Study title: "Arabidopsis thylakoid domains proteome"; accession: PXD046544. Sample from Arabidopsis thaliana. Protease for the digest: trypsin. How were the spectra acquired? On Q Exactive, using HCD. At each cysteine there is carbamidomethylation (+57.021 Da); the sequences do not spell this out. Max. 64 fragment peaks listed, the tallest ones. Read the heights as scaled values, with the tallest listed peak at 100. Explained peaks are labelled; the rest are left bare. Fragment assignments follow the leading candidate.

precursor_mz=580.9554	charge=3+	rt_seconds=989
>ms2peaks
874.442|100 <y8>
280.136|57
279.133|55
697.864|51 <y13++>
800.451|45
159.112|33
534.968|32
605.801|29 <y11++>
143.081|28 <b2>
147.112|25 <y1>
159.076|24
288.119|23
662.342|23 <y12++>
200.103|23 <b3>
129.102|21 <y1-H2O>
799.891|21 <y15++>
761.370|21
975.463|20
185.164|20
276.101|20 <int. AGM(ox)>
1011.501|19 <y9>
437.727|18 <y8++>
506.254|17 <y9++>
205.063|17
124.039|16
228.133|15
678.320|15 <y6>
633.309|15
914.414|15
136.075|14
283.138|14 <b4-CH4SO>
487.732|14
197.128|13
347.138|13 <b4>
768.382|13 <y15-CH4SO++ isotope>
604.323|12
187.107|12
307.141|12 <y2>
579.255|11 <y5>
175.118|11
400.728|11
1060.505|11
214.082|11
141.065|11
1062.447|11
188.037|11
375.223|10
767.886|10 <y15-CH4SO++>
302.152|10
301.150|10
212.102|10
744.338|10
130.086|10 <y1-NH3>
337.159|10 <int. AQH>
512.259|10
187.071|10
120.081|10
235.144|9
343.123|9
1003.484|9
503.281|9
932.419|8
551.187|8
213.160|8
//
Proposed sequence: AAGM(ox)ALAQHPVVNASCK (prob. 0.99)
PTMs: oxidation on M4
Precursor mass error: -0.2 ppm
Matched intensity: 42%
Bonds covered: 11 of 16
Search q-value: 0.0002
Neutral mass: 1739.844 Da
Stretches of unproven order: A7-Q8, P10-V11, N13-S15